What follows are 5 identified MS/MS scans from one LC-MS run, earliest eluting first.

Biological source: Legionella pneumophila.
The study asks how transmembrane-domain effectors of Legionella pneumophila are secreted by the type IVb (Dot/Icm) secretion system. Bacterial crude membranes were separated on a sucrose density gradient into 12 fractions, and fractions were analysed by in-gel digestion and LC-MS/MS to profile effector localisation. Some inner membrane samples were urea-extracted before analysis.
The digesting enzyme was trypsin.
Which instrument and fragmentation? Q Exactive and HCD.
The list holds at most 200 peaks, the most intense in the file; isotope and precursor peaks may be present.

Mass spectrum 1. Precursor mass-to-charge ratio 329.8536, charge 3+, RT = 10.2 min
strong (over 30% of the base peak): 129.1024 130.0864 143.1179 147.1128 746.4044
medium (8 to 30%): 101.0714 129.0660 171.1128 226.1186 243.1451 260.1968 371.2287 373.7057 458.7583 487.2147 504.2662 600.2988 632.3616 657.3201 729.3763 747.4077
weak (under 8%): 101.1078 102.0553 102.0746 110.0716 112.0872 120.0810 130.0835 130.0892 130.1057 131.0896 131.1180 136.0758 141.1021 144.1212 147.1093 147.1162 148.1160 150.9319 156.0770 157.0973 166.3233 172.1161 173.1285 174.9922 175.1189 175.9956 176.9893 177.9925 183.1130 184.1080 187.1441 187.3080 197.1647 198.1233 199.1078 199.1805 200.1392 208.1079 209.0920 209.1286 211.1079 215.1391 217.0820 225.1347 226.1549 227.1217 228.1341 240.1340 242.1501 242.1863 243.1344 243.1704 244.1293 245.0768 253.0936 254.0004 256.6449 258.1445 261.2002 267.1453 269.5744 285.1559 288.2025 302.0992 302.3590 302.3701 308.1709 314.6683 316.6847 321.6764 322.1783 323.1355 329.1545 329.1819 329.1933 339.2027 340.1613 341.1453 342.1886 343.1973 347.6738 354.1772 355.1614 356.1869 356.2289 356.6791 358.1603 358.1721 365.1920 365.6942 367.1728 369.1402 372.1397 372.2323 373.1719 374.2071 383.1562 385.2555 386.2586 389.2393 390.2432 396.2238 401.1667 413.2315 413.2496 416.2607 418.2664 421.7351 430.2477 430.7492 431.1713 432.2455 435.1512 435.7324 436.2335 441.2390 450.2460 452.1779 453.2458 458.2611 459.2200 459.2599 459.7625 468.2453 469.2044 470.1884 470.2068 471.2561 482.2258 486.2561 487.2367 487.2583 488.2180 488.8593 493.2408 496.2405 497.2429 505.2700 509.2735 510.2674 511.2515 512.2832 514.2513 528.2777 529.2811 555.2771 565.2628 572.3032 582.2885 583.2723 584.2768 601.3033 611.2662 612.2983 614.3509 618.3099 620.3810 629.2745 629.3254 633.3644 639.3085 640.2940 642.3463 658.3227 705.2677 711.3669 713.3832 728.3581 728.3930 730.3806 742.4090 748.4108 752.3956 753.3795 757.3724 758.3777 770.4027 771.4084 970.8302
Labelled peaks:
- 143.12: int. GI-CO
- 746.40: y6
- 129.10: y1-H2O
- 147.11: y1
- 130.09: y1-NH3
- 260.20: y2
- 504.27: y4
- 632.36: y5
- 747.41: y6+i
- 458.76: y8(2+)
- 171.11: int. GI
- 129.07: b2
- 101.07: a2
- 373.71: y6(2+)
- 729.38: y6-NH3
- 371.23: y3-H2O
- 243.15: int. NK
- 487.21: int. NKDE
- 389.24: y3
- 459.26: y8(2+)+i
- 374.21: y6(2+)+i
- 358.17: int. NKD
- 144.12: int. GI-CO+i
- 633.36: y5+i
- 505.27: y4+i
- 245.08: int. DE
- 242.19: y2-H2O
- 486.26: y4-H2O
- 728.39: y6-H2O
- 365.19: y6-NH3(2+)
- 430.25: y7(2+)
- 261.20: y2+i
- 244.13: int. KD
- 730.38: y6-NH3+i
- 148.12: y1+i
- 582.29: b6-NH3
- 285.16: int. GIN
- 358.16: int. DEL
- 748.41: y6+2i
- 228.13: int. IN
- 430.75: y7(2+)+i
- 355.16: int. KDE-H2O
- 614.35: y5-H2O
- 200.14: int. IN-CO
- 356.23: int. INK
- 450.25: y8-NH3(2+)
- 390.24: y3+i
- 471.26: int. INKD
- 102.06: imm E
- 243.17: y2-NH3
- 373.17: int. KDE
- 308.17: y5-NH3(2+)
- 488.22: int. NKDE+i
- 131.09: y1-NH3+i
- 316.68: y5(2+)
- 172.12: int. GI+i
- 242.15: b3
- 101.11: imm K
- 217.08: int. DE-CO
- 372.23: y3-H2O+i
- 459.76: y8(2+)+2i
- 413.25: int. GINK
- 365.69: y6-NH3(2+)+i
- 728.36: b7
- 487.24: y4-NH3
- 243.13: int. EL
- 215.14: int. EL-CO
- 487.26: y4-H2O+i
- 421.74: y7-NH3(2+)
- 102.07: a2+i
Shortlist:
1. AGINKDELK (prob. 99%)
Intensity explained: 74%; Bonds covered: 8 of 8; Measured neutral mass: 986.539 Da

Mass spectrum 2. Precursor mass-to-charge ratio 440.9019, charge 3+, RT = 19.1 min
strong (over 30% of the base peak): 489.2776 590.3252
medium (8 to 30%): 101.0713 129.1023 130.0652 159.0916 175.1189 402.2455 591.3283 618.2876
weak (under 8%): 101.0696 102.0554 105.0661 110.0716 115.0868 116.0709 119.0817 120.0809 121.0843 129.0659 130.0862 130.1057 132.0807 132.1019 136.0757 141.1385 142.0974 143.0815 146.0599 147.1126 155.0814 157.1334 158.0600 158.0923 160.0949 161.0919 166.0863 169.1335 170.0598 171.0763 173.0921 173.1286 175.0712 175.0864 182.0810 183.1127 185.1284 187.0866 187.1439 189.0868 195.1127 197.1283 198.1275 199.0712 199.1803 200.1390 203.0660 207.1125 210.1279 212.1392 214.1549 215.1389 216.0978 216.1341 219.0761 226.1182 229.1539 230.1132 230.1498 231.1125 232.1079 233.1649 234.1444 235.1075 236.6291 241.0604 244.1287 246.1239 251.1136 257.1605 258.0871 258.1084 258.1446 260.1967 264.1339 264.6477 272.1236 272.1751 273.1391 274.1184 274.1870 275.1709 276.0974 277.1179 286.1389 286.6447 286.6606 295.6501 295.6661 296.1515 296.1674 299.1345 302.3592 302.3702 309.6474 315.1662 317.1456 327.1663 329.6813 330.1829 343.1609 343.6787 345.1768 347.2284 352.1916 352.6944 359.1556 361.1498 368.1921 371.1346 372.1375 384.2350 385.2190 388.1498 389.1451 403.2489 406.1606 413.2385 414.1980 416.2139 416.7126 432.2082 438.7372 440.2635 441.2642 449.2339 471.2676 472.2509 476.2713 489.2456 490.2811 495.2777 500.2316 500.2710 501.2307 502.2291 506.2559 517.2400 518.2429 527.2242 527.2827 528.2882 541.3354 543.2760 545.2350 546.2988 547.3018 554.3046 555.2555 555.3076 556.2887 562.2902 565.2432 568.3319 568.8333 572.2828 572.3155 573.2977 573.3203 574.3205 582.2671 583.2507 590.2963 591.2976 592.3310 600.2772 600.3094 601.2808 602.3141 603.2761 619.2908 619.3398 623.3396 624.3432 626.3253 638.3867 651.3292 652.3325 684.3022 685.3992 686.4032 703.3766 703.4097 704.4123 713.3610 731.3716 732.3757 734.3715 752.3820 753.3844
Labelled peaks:
- 590.33: y5
- 489.28: y4
- 591.33: y5+i
- 618.29: b5
- 159.09: imm W
- 101.07: imm Q
- 175.12: y1
- 402.25: y3
- 490.28: y4+i
- 600.28: b5-H2O
- 274.19: y2
- 703.41: y6
- 619.29: b5+i
- 371.13: int. DSW-H2O
- 389.15: int. DSW
- 345.18: b3
- 230.15: b2
- 590.30: a5
- 257.16: y2-NH3
- 685.40: y6-H2O
- 517.24: int. KDSW
- 572.32: y5-H2O
- 731.37: b6
- 216.10: int. SQ
- 309.65: b5(2+)
- 161.09: int. TS-CO
- 385.22: y3-NH3
- 215.14: int. IT
- 189.09: int. TS
- 158.09: y1-NH3
- 274.12: int. SW
- 472.25: y4-NH3
- 403.25: y3+i
- 187.14: int. IT-CO
- 502.23: int. DSWI
- 212.14: b2-H2O
- 197.13: int. IT-H2O
- 295.67: y5(2+)
- 573.30: y5-NH3
- 286.66: y5-H2O(2+)
- 713.36: b6-H2O
- 704.41: y6+i
- 732.38: b6+i
- 703.38: a6
- 327.17: b3-H2O
- 432.21: b4
- 592.33: y5+2i
- 384.24: y3-H2O
- 244.13: int. KD
- 317.15: int. TSQ
- 601.28: b5-H2O+i
- 160.09: imm W+i
- 416.21: int. TSQV
- 315.17: int. SQV
- 591.30: a5+i
- 246.12: int. SW-CO
- 171.08: int. TS-H2O
- 471.27: y4-H2O
- 216.13: int. KD-CO
- 236.63: y4-NH3(2+)
- 203.07: int. DS
- 414.20: b4-H2O
- 372.14: int. DSW-H2O+i
- 686.40: y6-H2O+i
- 175.07: int. DS-CO
- 173.09: b3(2+)
- 573.32: y5-H2O+i
- 518.24: int. KDSW+i
- 296.17: y5(2+)+i
- 299.13: int. TSQ-H2O
Shortlist:
1. TKDSWITSQVR (prob. 99%)
Intensity explained: 60%; Bonds covered: 9 of 10; Measured neutral mass: 1319.684 Da

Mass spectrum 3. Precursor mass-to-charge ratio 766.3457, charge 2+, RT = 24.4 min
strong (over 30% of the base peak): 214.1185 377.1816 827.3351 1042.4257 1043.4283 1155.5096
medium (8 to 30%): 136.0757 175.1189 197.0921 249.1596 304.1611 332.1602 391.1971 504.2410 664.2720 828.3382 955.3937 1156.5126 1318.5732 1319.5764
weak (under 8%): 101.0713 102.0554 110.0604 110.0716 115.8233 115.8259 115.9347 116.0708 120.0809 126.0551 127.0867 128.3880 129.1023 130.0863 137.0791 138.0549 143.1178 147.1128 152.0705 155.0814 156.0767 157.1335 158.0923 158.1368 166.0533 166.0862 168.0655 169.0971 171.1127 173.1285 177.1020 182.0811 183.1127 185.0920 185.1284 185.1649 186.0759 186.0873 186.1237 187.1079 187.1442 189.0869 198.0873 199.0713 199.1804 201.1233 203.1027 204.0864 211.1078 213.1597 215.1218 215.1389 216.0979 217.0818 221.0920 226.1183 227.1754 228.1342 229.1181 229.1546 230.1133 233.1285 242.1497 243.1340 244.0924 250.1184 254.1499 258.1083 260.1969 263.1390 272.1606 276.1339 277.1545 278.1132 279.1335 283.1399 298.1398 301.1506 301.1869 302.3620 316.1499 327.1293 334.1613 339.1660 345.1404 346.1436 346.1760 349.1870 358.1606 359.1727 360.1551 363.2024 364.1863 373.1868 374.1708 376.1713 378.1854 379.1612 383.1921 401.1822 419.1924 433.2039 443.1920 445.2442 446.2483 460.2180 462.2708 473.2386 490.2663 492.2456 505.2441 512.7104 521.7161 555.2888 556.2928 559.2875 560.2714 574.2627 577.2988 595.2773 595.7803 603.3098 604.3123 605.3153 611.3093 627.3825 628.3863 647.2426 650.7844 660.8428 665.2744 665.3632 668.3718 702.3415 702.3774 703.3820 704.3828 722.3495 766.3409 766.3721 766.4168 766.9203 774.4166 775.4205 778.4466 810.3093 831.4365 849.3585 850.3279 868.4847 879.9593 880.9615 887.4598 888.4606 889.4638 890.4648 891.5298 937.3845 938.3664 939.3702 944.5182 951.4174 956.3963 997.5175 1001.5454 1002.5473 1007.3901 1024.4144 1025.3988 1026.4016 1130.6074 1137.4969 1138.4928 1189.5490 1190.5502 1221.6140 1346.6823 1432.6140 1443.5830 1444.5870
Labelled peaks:
- 1042.43: y8
- 214.12: b2
- 377.18: b3
- 827.34: y6
- 1043.43: y8+i
- 1155.51: y9
- 955.39: y7
- 136.08: imm Y
- 664.27: y5
- 1318.57: y10
- 1156.51: y9+i
- 304.16: y2
- 175.12: y1
- 249.16: int. YL-CO
- 1319.58: y10+i
- 391.20: int. NYL
- 504.24: y4
- 828.34: y6+i
- 197.09: b2-NH3
- 250.12: int. NY-CO
- 277.15: int. YL
- 278.11: int. NY
- 956.40: y7+i
- 201.12: int. LS
- 378.19: b3+i
- 186.12: a2
- 433.20: y3
- 938.37: y7-NH3
- 216.10: int. SQ
- 1025.40: y8-NH3
- 215.12: b2+i
- 1024.41: y8-H2O
- 665.27: y5+i
- 462.27: a4
- 101.07: imm Q
- 490.27: b4
- 360.16: b3-NH3
- 346.18: int. YLS-H2O
- 349.19: a3
- 364.19: int. YLS
- 359.17: b3-H2O
- 173.13: int. LS-CO
- 647.24: y5-NH3
- 937.38: y7-H2O
- 1137.50: y9-H2O
- 1138.49: y9-NH3
- 183.11: int. LS-H2O
- 1026.40: y8-NH3+i
- 1432.61: y11
- 137.08: imm Y+i
- 473.24: b4-NH3
- 560.27: b5-NH3
- 505.24: y4+i
- 766.34: precursor(2+)
- 512.71: y8-H2O(2+)
- 379.16: int. SQY
- 939.37: y7-NH3+i
- 559.29: b5-H2O
- 158.09: y1-NH3
- 102.06: imm E
- 810.31: y6-NH3
- 577.30: b5
- 492.25: int. YLSQ
- 521.72: y8(2+)
- 650.78: y10-H2O(2+)
- 198.09: int. SQ-H2O
Shortlist:
1. VNYLSQYC[Carbamidomethyl]AEER (prob. 99%)
Intensity explained: 71%; Bonds covered: 11 of 11; Measured neutral mass: 1530.677 Da

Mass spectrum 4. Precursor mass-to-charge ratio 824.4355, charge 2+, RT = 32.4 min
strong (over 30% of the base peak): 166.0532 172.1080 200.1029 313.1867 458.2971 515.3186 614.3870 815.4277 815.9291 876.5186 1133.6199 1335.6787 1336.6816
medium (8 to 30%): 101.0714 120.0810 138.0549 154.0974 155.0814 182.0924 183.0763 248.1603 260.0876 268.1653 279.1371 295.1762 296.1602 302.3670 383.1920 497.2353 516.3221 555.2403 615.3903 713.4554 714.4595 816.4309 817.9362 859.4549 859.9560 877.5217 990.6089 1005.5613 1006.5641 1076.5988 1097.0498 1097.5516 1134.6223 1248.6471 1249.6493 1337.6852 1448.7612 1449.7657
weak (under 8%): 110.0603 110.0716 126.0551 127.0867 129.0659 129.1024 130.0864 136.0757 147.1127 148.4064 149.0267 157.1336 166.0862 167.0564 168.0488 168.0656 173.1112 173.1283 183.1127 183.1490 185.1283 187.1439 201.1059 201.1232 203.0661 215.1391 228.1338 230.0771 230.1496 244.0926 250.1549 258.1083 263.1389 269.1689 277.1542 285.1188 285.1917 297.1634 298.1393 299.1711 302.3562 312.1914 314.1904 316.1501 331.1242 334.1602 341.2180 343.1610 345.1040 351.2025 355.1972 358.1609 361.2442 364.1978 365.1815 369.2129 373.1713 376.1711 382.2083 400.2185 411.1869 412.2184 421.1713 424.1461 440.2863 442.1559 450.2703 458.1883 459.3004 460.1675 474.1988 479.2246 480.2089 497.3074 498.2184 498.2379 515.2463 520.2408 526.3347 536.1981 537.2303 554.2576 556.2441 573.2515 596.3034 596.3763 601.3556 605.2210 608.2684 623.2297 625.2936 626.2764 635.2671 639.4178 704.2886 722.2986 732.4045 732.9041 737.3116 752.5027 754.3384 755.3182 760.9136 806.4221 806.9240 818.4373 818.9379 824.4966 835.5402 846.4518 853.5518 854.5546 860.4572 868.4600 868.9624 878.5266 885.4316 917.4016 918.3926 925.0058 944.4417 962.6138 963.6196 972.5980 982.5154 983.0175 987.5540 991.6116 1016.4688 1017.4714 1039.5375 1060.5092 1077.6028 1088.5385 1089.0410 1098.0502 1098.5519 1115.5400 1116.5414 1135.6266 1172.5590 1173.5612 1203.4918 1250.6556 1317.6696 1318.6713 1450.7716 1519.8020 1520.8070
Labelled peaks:
- 515.32: y5
- 200.10: b2
- 313.19: b3
- 614.39: y6
- 1335.68: y13
- 172.11: a2
- 815.43: precursor-H2O(2+)
- 1133.62: y11
- 1336.68: y13+i
- 458.30: y4
- 876.52: y8
- 815.93: precursor-H2O(2+)+i
- 182.09: b2-H2O
- 296.16: b3-NH3
- 713.46: y7
- 1005.56: y9
- 155.08: int. GP
- 268.17: int. GPL
- 248.16: y2
- 1134.62: y11+i
- 1248.65: y12
- 497.24: b5-H2O
- 516.32: y5+i
- 1448.76: y14
- 555.24: b6-NH3
- 816.43: precursor-H2O(2+)+2i
- 295.18: b3-H2O
- 615.39: y6+i
- 1006.56: y9+i
- 877.52: y8+i
- 1249.65: y12+i
- 383.19: b4-NH3
- 1449.77: y14+i
- 1337.69: y13+2i
- 714.46: y7+i
- 183.08: b2-NH3
- 1076.60: y10
- 260.09: int. SDG
- 101.07: a1
- 1016.47: b10-H2O
- 201.12: int. IS
- 369.21: int. GPLT
- 314.19: b3+i
- 1115.54: b11-H2O
- 147.11: y1
- 626.28: b7-NH3
- 331.12: int. SDGA
- 755.32: b8-NH3
- 316.15: int. ISD
- 129.10: y1-H2O
- 382.21: b4-H2O
- 497.31: y5-H2O
- 459.30: y4+i
- 136.08: imm Y
- 263.14: int. YV
- 173.13: int. IS-CO
- 298.14: int. ISD-H2O
- 1077.60: y10+i
- 230.15: y2-H2O
- 1172.56: b12-H2O
- 215.14: int. LT
- 1135.63: y11+2i
- 987.55: y9-H2O
- 1450.77: y14+2i
- 515.25: b5
- 917.40: b9-H2O
- 1017.47: b10-H2O+i
- 754.34: b8-H2O
- 130.09: y1-NH3
- 400.22: b4
- 201.11: b2+i
- 157.13: int. AI-CO
- 127.09: int. GP-CO
- 1250.66: y12+2i
- 554.26: b6-H2O
- 440.29: y4-H2O
- 556.24: b6-NH3+i
- 285.19: a3
- 1116.54: b11-H2O+i
- 625.29: b7-H2O
- 297.16: b3-NH3+i
- 498.24: b5-H2O+i
- 1318.67: y13-H2O+i
- 878.53: y8+2i
- 312.19: int. PLT
- 596.38: y6-H2O
- 185.13: int. AI
- 1173.56: b12-H2O+i
- 129.07: int. GA
- 183.11: int. IS-H2O
- 258.11: int. GAE
- 269.17: int. GPL+i
- 244.09: int. DGA
- 1317.67: y13-H2O
- 361.24: y3
- 421.17: int. GAEY
- 203.07: int. SD
- 498.22: b5-NH3
- 1520.81: y15+i
- 173.11: a2+i
- 1519.80: y15
- 187.14: int. LT-CO
- 373.17: int. ISDG
Shortlist:
1. QAISDGAEYVVGPLTK (prob. 99%)
Intensity explained: 72%; Bonds covered: 15 of 15; Measured neutral mass: 1646.856 Da

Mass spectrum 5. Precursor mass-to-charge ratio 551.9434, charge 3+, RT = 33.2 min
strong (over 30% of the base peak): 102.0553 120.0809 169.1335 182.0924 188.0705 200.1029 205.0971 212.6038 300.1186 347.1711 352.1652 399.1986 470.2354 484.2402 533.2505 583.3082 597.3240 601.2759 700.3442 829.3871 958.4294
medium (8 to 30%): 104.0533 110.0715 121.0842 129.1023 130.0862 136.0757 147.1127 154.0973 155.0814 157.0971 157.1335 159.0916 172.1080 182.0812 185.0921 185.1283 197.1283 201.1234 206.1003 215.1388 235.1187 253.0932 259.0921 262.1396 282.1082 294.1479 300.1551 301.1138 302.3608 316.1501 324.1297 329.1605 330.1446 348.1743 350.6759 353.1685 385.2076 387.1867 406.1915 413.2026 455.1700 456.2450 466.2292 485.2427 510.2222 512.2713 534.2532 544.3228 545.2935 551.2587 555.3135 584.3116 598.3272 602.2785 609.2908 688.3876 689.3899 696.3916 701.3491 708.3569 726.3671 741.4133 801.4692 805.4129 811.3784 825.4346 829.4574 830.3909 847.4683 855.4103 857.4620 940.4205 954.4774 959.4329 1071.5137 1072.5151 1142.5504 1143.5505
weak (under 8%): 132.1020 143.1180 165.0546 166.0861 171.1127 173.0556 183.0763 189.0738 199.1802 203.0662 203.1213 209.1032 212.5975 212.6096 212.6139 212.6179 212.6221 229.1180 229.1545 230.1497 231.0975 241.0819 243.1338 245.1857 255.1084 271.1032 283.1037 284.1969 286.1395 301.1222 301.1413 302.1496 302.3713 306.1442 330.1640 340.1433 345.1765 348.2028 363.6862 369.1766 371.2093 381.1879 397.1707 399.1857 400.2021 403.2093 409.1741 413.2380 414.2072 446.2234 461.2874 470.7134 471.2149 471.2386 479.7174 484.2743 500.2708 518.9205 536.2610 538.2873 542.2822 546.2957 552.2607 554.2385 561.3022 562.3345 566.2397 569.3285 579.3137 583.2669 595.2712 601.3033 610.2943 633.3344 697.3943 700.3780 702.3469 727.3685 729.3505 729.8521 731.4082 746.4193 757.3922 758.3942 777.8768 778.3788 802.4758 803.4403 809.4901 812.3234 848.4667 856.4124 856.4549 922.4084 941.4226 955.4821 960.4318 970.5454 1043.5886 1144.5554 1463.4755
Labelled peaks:
- 601.28: y5
- 484.24: int. PSDLA
- 102.06: imm E
- 958.43: y8
- 470.24: y4
- 700.34: y6
- 300.12: int. PSD
- 399.20: y3
- 829.39: y7
- 583.31: b6
- 200.10: y3(2+)
- 169.13: a2
- 597.32: int. PSDLAI
- 1071.51: y9
- 413.20: int. PSDL
- 262.14: y2
- 197.13: b2
- 387.19: int. SDLA
- 1142.55: y10
- 959.43: y8+i
- 316.15: int. SDL
- 110.07: imm H
- 602.28: y5+i
- 104.05: imm M
- 954.48: b9
- 830.39: y7+i
- 485.24: int. PSDLA+i
- 696.39: b7
- 811.38: y7-H2O
- 147.11: y1
- 701.35: y6+i
- 825.43: b8
- 129.10: y1-H2O
- 512.27: b5
- 940.42: y8-H2O
- 324.13: int. AHD
- 1072.52: y9+i
- 584.31: b6+i
- 598.33: int. PSDLAI+i
- 406.19: y7-H2O(2+)
- 282.11: int. PSD-H2O
- 300.16: int. DLA
- 455.17: int. MAHD
- 130.09: y1-NH3
- 350.68: y6(2+)
- 555.31: a6
- 1143.55: y10+i
- 471.24: y4+i
- 777.88: y14(2+)
- 340.14: int. MAH
- 697.39: b7+i
- 729.35: y13(2+)
- 479.72: y8(2+)
- 381.19: y3-H2O
- 400.20: y3+i
- 583.27: y5-H2O
- 301.12: int. PSD+i
- 960.43: y8+2i
- 941.42: y8-H2O+i
- 536.26: y9(2+)
- 470.71: y8-H2O(2+)
- 955.48: b9+i
- 301.14: y5(2+)
- 399.19: b4
- 518.92: y14(3+)
- 778.38: y14(2+)+i
- 729.85: y13(2+)+i
- 414.21: int. PSDL+i
- 484.27: a5
- 413.24: int. DLAI
- 1144.56: y10+2i
- 702.35: y6+2i
Shortlist:
1. VPSDLAIEEVMAHDK (prob. 99%)
Intensity explained: 48%; Bonds covered: 13 of 14; Measured neutral mass: 1652.808 Da